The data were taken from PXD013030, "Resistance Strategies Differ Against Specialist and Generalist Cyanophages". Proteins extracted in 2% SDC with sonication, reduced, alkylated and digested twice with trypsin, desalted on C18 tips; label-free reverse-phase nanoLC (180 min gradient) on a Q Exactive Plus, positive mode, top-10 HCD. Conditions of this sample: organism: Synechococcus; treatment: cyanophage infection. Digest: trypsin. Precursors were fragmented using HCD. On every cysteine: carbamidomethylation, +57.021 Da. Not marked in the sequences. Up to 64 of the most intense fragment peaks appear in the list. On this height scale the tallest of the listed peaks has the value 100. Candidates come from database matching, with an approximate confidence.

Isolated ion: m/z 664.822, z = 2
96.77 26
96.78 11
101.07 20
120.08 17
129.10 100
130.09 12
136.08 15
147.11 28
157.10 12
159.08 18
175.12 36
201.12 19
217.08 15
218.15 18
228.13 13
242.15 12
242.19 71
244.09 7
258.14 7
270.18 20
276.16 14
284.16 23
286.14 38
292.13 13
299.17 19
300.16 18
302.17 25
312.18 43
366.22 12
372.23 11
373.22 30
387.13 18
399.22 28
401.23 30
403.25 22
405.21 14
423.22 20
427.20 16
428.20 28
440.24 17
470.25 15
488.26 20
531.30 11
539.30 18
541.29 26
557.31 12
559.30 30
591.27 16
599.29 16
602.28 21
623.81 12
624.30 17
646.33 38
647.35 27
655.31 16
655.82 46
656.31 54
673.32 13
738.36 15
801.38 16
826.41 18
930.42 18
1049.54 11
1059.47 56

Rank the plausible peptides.
QM[Oxidation]QVNLTADHR
Est. probability: 0.99

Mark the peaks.
- y1, 175.12
- y2, 312.18
- y3, 427.20
- y5, 599.29
- y7, 826.41
- b3-NH3, 387.13
- a1, 101.07
- precursor-H2O++, 655.82
- precursor-NH3++, 656.31